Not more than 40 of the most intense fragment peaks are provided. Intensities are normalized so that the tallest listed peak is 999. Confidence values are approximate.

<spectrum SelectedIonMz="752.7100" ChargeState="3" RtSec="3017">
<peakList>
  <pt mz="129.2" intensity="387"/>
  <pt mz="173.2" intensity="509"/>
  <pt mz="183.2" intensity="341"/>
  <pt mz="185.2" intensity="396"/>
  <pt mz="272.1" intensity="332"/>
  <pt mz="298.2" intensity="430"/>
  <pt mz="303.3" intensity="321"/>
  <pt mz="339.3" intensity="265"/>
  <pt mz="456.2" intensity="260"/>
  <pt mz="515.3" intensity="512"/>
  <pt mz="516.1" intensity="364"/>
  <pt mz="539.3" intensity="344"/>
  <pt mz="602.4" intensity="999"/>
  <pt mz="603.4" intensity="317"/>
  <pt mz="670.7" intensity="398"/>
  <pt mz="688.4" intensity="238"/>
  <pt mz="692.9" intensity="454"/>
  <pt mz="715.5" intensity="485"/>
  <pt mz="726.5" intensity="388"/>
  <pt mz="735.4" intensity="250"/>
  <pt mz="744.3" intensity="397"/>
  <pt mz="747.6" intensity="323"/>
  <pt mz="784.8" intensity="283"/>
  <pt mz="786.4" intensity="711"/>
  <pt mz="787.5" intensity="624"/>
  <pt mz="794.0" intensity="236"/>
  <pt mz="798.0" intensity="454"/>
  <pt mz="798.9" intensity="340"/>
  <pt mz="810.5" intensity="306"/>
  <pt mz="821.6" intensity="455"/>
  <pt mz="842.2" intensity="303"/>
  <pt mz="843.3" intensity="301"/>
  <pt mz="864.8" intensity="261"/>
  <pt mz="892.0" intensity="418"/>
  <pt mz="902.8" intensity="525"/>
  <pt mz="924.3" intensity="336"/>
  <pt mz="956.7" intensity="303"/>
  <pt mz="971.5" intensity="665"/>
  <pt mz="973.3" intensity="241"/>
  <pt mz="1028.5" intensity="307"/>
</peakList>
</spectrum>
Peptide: EADGTTSPIKGGAN(deam)GIALSPDGAR
Match probability: 80%
Observed mass: 2255.108 Da
What each peak is:
* 303.3 = y3
* 515.3 = y5
* 602.4 = y6
* 715.5 = y7
* 786.4 = y8
* 956.7 = y10
* 692.9 = y15 2+
* 798.0 = y17 2+
* 892.0 = y19 2+
* 971.5 = y21 2+
* 1028.5 = y22 2+
* 456.2 = b5-H2O
* 173.2 = a2
* 603.4 = y6 iso1

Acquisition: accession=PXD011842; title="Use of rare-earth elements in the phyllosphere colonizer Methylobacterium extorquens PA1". Material from Methylorubrum extorquens PA1 was analysed. Conditions of this sample: strain: PA1; material: bacterial cells; setting: in planta (Arabidopsis thaliana phyllosphere). Proteolysis was carried out with trypsin. Spectra were recorded on Orbitrap Fusion using HCD fragmentation. Fragments were measured at unit resolution, so match them within 0.5 m/z.